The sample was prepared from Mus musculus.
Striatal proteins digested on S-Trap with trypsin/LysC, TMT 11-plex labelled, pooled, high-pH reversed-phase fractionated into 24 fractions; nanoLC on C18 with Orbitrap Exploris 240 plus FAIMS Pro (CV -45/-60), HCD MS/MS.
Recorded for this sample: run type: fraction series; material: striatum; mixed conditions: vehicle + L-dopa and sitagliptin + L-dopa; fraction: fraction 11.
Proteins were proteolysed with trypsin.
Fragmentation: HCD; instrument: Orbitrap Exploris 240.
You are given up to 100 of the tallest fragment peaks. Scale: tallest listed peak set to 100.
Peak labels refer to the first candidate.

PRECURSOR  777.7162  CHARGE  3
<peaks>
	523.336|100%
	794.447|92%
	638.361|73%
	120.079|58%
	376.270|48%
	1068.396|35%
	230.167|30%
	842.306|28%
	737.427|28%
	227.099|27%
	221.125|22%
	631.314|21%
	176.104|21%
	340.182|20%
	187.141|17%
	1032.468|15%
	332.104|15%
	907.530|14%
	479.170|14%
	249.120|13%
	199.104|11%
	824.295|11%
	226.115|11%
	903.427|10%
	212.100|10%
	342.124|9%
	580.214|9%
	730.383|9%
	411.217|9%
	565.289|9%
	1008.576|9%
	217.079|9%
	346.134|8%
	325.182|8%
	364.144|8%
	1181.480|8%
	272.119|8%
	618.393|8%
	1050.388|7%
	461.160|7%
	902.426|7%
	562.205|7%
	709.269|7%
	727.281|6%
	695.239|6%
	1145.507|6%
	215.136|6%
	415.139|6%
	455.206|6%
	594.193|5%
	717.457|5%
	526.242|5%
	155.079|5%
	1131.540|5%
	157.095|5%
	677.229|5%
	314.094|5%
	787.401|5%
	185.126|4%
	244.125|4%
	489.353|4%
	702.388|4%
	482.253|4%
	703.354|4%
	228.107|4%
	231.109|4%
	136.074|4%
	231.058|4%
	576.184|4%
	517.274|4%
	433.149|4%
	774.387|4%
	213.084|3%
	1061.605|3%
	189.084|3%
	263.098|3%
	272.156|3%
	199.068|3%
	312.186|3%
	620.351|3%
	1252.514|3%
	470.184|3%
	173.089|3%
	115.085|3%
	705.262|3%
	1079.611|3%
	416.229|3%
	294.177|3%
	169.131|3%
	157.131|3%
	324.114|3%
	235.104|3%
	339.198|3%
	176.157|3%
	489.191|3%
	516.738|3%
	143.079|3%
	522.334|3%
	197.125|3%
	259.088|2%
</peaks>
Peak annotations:
523.336  y2
794.447  y5
638.361  y3
120.079  imm. F
376.270  y1
1068.396  b9
230.167  intact tag
842.306  b7
737.427  y4
227.099  int. PE
221.125  a2
340.182  int. PEL
187.141  int. TI-CO
332.104  int. TDD
907.530  y6
479.170  b4
249.120  b2
199.104  int. PE-CO
824.295  b7-H2O
226.115  int. AAT-H2O
342.124  int. DPE
580.214  b5
411.217  int. PELA
1008.576  y7
217.079  int. TD
346.134  b3-H2O
364.144  b3
1181.480  b10
272.119  int. GVD
1050.388  b9-H2O
461.160  b4-H2O
562.205  b5-H2O
709.269  b6-H2O
727.281  b6
215.136  int. TI
455.206  int. DPEL
155.079  int. AT-H2O
157.095  int. GV
314.094  int. TDD-H2O
185.126  int. LA
244.125  int. AAT
482.253  int. PELAA
231.109  b2-H2O
231.058  int. DD
433.149  int. TDDT
213.084  int. DP
1061.605  y8-H2O
189.084  int. TD-CO
263.098  int. FD
272.156  int. TIG
199.068  int. TD-H2O
620.351  y3-H2O
1252.514  b11
173.089  int. AT
115.085  int. AA-CO
1079.611  y8
157.131  int. LA-CO
324.114  int. DPE-H2O
235.104  int. FD-CO
489.191  int. FDPE
143.079  int. AA
197.125  int. TI-H2O
Candidate sequences: {"FTDDTFDPELAATIGVDFK(+229.16)": "confident, 99%"}
PTMs: a TMT 6/10/11-plex tag on K19; Formula: C104[13C]4H160N21[15N]O35; Theoretical neutral mass: 2330.1521 Da; Explained intensity: 79%; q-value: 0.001; From protein: Ras-related protein Rab-18 (Rab18, P35293); Residues whose order the peaks leave open: F1-T2, P8-E9